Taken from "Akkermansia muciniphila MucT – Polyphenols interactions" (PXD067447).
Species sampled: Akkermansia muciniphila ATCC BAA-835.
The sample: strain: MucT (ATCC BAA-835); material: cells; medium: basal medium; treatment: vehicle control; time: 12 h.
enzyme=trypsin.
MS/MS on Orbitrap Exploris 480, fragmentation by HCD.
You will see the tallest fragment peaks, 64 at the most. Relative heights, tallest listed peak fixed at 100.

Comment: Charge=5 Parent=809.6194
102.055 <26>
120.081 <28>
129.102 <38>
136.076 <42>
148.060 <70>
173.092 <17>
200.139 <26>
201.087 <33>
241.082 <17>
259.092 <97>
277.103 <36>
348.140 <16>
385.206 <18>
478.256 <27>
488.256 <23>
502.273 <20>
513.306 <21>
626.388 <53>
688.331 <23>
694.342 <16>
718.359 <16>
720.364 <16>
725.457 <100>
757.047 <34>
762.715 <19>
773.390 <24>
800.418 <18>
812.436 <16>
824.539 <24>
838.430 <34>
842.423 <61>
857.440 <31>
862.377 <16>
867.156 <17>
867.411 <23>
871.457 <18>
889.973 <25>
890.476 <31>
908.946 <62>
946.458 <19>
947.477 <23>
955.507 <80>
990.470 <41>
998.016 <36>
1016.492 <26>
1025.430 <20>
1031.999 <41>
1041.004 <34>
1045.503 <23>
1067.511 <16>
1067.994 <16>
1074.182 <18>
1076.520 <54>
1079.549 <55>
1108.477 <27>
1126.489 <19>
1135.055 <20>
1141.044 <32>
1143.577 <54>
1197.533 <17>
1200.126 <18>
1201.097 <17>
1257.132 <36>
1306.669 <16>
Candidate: VLKDAVVVSSGDDFVNIQYTDGVAKVSYKDLTDAQQR
Est. probability: 0.90
Modifications: none; Formula: C177H283N47O61; Calculated mass: 4043.0488 Da; Precursor mass error: +2.9 ppm; Share of listed intensity explained: 37%; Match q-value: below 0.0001; Species: Akkermansia muciniphila; Residues whose order the peaks leave open: V1-V6, S9-F14, G22-K29, D30-L31, T32-D33, A34-R37
Explained peaks: 120.081 (immonium F), 136.076 (immonium Y), 385.206 (internal DAVV), 502.273 (y_4), 626.388 (b_6), 718.359 (y_6), 725.457 (b_7), 762.715 (y_20^3+), 800.418 (y_21^3+), 824.539 (b_8), 838.430 (y_22^3+), 871.457 (y_23^3+), 889.973 (y_16^2+), 890.476 (y_16^2+ iso1), 946.458 (y_8), 947.477 (y_17^2+), 998.016 (y_18^2+), 1074.182 (y_29^3+), 1079.549 (y_19^2+), 1135.055 (y_20-NH3^2+), 1143.577 (y_20^2+), 1200.126 (y_21^2+), 1257.132 (y_22^2+), 1306.669 (y_23^2+)